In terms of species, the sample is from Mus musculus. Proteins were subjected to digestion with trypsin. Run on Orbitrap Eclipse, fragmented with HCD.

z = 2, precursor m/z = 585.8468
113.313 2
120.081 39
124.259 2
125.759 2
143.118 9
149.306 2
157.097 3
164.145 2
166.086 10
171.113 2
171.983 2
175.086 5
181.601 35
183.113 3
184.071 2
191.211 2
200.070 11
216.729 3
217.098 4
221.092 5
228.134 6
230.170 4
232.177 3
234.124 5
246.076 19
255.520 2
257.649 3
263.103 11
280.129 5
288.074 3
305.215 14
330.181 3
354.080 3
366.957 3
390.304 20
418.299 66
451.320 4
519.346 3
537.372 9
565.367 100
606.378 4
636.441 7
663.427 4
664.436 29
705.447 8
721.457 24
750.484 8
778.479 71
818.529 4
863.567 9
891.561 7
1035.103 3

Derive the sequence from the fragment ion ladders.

At charge 2+, a precursor m/z of 585.8468 gives a neutral mass of 1169.679 Da.

From a start of one proton (1.007), the b ions read from the N-terminal end:
b1 418.299: +417.292 = L/I with the terminal +304.21
b2 565.367: +147.068 = F
b3 664.436: +99.069 = V
b4 721.457: +57.021 = G
b5 778.479: +57.022 = G
b6 891.561: +113.082 = L/I
MH+ less water exceeds the last b ion by 261.11, corresponding to a gap, perhaps F + N

Sequence with mass gaps: [+304.2071]-LFVGGL{261.11}. Any L could be I.

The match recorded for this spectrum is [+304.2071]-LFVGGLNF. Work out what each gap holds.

261.11 = NF (calculated 261.111)
Whole peptide: calculated 1169.677 Da, measured 1169.679.

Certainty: secure, 99%
Annotation: {"imm(F)": 120.081, "internal-GL-CO": 143.118, "internal-VG": 157.097, "y(1)": 166.086, "internal-GL": 171.113, "internal-LN": 228.134, "y(2)-NH3": 263.103, "y(2)": 280.129, "intact tag": 305.215, "a(1)": 390.304, "b(1)": 418.299, "a(2)": 537.372, "b(2)": 565.367, "a(3)": 636.441, "b(3)": 664.436, "b(4)": 721.457, "a(5)": 750.484, "b(5)": 778.479, "a(6)": 863.567, "b(6)": 891.561}